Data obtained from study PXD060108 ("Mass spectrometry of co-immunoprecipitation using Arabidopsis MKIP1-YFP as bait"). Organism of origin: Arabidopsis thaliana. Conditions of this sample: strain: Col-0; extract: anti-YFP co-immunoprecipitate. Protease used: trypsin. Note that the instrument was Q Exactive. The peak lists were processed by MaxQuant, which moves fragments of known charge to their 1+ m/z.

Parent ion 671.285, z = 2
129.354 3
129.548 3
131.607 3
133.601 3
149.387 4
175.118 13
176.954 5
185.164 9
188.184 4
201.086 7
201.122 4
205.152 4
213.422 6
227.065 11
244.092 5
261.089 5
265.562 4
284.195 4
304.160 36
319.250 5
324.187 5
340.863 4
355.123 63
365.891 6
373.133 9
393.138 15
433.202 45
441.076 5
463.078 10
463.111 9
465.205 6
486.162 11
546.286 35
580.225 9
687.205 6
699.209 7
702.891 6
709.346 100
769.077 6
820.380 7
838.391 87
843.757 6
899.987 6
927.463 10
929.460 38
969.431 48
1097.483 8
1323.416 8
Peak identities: {"y1": 175.118, "y2": 304.160, "y3": 433.202, "y4": 546.286, "y5": 709.346, "y6": 838.391, "y7": 969.431, "y8": 1097.483, "b3": 373.133, "y6-H2O": 820.380, "b2-H2O": 227.065, "b3-H2O": 355.123, "b4-H2O": 486.162, "internal DQ": 244.092, "internal ME": 261.089}
Leading candidate: EDQMEYIEER
P(correct): 0.50
Alternative assignments: EDQMEYLEER (0.50)
These differ only by I and L, which have the same mass.
Neutral mass: 1340.555 Da